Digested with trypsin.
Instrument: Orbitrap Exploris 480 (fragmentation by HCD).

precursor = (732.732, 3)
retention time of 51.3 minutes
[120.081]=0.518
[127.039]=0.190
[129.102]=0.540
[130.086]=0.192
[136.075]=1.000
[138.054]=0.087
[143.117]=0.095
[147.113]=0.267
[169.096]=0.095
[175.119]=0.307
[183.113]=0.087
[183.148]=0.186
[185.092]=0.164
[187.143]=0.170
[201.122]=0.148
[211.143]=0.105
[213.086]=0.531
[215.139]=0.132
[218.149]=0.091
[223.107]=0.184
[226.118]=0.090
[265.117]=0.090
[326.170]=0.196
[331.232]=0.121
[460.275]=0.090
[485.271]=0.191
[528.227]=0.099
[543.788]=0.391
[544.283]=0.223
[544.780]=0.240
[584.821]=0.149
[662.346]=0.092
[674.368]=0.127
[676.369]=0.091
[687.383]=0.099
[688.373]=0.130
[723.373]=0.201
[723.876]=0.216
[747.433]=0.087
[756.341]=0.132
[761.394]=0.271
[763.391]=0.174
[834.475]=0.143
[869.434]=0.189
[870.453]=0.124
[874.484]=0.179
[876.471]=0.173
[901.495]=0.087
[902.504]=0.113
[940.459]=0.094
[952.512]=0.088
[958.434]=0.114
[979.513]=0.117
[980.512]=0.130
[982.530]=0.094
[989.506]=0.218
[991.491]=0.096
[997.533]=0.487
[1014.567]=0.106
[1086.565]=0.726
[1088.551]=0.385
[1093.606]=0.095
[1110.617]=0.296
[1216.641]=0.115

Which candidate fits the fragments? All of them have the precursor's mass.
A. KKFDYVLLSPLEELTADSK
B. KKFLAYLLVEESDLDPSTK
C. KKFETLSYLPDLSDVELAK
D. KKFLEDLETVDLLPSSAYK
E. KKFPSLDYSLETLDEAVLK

C
The b and y ions that match come to 3 for A, 3 for B, 15 for C, 2 for D and 4 for E.

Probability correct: 0.99
Peak annotations: y1 +K = 147.113; y2 +A = 218.149; y3 +L = 331.232; y4 +E = 460.275; y6 +DV = 674.368; y7 +S = 761.394; y8 +L = 874.484; y9 +D = 989.506; y10 +P = 1086.565; y10²⁺ = 543.788; b2²⁺ +KK = 129.102; b6 = 747.433; b7 +S = 834.475; b8 +Y = 997.533; b9 +L = 1110.617; y1-NH3 = 130.086; y2-NH3 = 201.122; b8-H2O = 979.513; b8-NH3 = 980.512; b9-NH3 = 1093.606; LP-CO internal = 183.148; PD-CO internal = 185.092; TL-CO internal = 187.143; LP internal = 211.143; PD internal = 213.086; TL internal = 215.139; LPD internal = 326.170; PDLSD internal = 528.227; imm F = 120.081; imm Y = 136.075